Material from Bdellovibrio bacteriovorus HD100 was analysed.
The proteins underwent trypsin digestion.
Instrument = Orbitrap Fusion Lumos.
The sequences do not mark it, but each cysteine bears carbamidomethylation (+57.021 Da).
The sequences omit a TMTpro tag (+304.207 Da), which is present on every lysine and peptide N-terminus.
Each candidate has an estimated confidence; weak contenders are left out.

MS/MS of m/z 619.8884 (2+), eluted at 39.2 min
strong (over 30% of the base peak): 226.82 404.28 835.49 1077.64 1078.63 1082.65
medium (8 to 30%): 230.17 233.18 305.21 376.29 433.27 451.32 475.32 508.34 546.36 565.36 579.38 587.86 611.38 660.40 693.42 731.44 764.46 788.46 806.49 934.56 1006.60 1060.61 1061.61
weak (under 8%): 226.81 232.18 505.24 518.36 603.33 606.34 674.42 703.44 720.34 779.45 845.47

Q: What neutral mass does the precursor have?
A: 1237.762 Da; that is (m/z − 1.00728) times 2.

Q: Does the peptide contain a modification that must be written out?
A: No modifications to list.

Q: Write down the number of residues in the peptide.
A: 7 residues long.

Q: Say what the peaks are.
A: 305.21 tag ion | 376.29 a1+ | 404.28 b1+ | 451.32 y1+ | 475.32 b2+ | 508.34 y2+ | 518.36 a3+ | 546.36 b3+ | 579.38 y3+ | 611.38 parent-NH3++ | 660.40 b4+ | 693.42 y4+ | 703.44 a5+ | 731.44 b5+ | 764.46 y5+ | 788.46 b6+ | 835.49 y6+

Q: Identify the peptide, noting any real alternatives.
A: VAANAGK
Confidence: very high
Could also be: none found

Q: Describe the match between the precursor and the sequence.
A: The error is -1.4 ppm, given a calculated m/z of 619.8893.